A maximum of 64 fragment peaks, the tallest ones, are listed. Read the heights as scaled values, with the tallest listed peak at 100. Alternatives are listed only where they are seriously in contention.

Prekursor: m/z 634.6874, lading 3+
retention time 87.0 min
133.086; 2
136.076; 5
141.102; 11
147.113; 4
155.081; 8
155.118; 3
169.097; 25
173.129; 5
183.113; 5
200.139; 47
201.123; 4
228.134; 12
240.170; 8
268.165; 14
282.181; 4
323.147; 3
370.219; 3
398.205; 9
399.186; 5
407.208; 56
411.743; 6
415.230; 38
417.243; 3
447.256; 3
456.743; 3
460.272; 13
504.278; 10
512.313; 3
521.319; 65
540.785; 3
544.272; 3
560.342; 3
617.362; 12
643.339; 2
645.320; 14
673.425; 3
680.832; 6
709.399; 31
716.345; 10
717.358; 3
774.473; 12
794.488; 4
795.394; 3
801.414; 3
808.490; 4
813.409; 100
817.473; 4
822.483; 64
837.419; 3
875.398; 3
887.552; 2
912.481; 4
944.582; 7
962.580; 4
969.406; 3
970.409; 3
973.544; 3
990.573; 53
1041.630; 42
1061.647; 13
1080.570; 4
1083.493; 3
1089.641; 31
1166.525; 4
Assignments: y1 +K at 147.113, y4 +PGN at 415.230, y5 +E at 544.272, y6 +T at 645.320, y8 +PA at 813.409, y8++ at 407.208, y9 +V at 912.481, y9++ at 456.743, y11 +PA at 1080.570, y11++ at 540.785, b3 +[Carbamyl]-GLR at 370.219, b6 +PLE at 709.399, b7 +L at 822.483, b7++ at 411.743, b8++ +P at 460.272, b9 +A at 990.573, b10 +V at 1089.641, y4-NH3 at 398.205, y8-H2O at 795.394, b9-NH3 at 973.544, a7 at 794.488, a9 at 962.580, a10 at 1061.647, internal PA-CO at 141.102, internal PG at 155.081, internal PA at 169.097, internal PAV at 268.165, internal LPA at 282.181, internal PATE at 399.186
Peptide: [Carbamyl]-GLRPLELPAVPATEPGNK - confident
Chemical formula: C84H140N24O26
Precursor error: +1.7 ppm
Share of listed intensity explained: 63%
Protein match: Spindlin interactor and repressor of chromatin-binding protein (SPINDOC, Q9BUA3)
Location: 195-212
Neutral mass: 1901.040 Da

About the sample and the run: This sample is of Homo sapiens origin. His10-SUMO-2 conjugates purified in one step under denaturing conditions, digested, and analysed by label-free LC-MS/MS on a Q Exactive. Enzyme: trypsin. Fragmentation: HCD.